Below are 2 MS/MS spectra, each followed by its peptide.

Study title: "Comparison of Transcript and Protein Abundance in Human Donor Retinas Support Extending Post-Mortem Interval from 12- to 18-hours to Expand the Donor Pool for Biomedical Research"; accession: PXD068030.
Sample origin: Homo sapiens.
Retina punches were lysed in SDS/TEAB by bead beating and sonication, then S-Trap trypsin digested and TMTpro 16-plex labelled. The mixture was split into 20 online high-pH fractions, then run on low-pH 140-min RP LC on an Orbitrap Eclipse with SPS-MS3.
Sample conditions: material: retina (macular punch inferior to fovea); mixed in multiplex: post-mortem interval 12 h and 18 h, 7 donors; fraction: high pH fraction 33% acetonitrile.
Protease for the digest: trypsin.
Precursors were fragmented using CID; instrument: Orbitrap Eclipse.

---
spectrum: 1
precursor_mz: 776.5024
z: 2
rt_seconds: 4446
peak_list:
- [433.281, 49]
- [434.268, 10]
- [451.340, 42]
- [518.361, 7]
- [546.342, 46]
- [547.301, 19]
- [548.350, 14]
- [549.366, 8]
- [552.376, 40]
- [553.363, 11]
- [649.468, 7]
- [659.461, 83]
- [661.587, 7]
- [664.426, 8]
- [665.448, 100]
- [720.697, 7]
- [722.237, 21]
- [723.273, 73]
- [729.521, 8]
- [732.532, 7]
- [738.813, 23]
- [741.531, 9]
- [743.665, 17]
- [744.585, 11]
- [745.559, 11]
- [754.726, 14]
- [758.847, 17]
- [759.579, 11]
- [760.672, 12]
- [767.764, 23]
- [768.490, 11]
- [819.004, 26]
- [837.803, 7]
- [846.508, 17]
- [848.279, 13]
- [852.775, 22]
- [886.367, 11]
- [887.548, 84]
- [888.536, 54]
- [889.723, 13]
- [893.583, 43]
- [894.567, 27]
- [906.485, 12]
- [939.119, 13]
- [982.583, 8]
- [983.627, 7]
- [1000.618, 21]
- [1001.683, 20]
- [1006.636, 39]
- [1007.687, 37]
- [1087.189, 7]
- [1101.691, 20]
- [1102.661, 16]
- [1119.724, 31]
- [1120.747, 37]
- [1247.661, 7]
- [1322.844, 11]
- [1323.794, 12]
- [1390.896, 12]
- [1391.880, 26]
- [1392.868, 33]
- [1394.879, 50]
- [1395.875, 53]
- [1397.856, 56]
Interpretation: (+304.21)-QILIDLTK(+304.21), probability 0.98
Backbone bonds with an ion: 6 of 7; Protein: Hexokinase HKDC1 (HKDC1, Q2TB90); Protein's organism: Homo sapiens
Fragment ions: 433.28 b1+ | 518.36 a2+ | 546.34 b2+ | 552.38 y2+ | 659.46 b3+ | 665.45 y3+ | 887.55 b5+ | 893.58 y5+ | 983.63 b6-NH3+ | 1000.62 b6+ | 1006.64 y6+ | 1101.69 b7+ | 1102.66 y7-NH3+ | 1119.72 y7+

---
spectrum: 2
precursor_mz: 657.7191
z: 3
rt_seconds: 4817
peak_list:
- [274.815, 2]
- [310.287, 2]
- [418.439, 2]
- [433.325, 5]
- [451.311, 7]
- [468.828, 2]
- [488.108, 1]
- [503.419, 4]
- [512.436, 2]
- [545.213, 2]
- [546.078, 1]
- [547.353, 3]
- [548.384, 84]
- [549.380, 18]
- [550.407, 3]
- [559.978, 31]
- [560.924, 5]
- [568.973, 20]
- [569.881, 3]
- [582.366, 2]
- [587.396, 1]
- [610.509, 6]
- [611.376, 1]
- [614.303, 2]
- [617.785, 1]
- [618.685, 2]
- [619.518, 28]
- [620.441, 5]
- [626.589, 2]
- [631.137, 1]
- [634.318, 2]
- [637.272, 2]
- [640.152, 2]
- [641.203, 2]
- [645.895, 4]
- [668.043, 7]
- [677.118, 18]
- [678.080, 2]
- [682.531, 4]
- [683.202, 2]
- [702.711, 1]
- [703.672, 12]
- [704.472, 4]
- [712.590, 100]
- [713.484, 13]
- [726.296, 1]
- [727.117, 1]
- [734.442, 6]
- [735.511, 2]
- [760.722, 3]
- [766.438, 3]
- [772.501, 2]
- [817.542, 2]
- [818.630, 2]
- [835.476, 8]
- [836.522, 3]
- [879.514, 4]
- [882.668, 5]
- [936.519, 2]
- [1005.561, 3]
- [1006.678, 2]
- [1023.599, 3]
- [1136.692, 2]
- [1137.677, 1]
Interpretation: (+304.21)-FSLNLGSITDAPK(+304.21), probability 0.99
Backbone bonds with an ion: 8 of 12; Protein: Protein piccolo (PCLO, Q9Y6V0); Protein's organism: Homo sapiens
Fragment ions: 451.31 y1+ | 548.38 y2+ | 549.38 y2+ isotope | 734.44 y4+ | 766.44 b4+ | 835.48 y5+ | 879.51 b5+ | 936.52 b6+ | 1005.56 b7-H2O+ | 1023.60 b7+ | 1136.69 b8+ | 1137.68 b8+ isotope